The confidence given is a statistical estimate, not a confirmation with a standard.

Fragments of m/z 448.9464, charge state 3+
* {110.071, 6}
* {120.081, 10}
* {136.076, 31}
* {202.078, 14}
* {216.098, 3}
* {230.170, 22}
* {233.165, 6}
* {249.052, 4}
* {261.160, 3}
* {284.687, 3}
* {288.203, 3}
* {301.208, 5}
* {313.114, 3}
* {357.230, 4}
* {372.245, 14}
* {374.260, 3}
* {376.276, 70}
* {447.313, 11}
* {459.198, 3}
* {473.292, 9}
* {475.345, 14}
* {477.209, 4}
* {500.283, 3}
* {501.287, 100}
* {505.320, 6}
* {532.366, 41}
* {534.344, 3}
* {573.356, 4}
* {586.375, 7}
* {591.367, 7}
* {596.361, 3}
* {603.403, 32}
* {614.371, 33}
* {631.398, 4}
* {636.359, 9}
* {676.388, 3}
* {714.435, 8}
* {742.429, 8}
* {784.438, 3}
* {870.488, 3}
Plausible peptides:
1. (tmt)-AAEIQAGVK(tmt) (99%)
PTMs: a TMT 6/10/11-plex tag on the N-terminus and a TMT 6/10/11-plex tag on K9
Elemental formula: C54[13C]8H107N13[15N]2O17
Calculated mass: 1343.8178 Da
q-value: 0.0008
Precursor neutral mass: 1343.817 Da
Residues whose order the peaks leave open: none
Identified fragments: {"376.276": "y1", "475.345": "y2", "532.366": "y3", "603.403": "y4", "301.208": "b1", "372.245": "b2", "501.287": "b3", "614.371": "b4", "742.429": "b5", "870.488": "b7", "586.375": "y4-NH3", "714.435": "y5-NH3", "596.361": "b4-H2O", "473.292": "a3", "230.170": "cleaved tag"}

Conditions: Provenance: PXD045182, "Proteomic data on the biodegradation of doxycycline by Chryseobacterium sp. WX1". The sample derives from Chryseobacterium sp. P567. Recorded for this sample: strain: WX1; material: cells; time: 24 h; medium: doxycycline degradation medium. The proteins underwent trypsin digestion. Which instrument and fragmentation? Orbitrap Exploris 480 and HCD.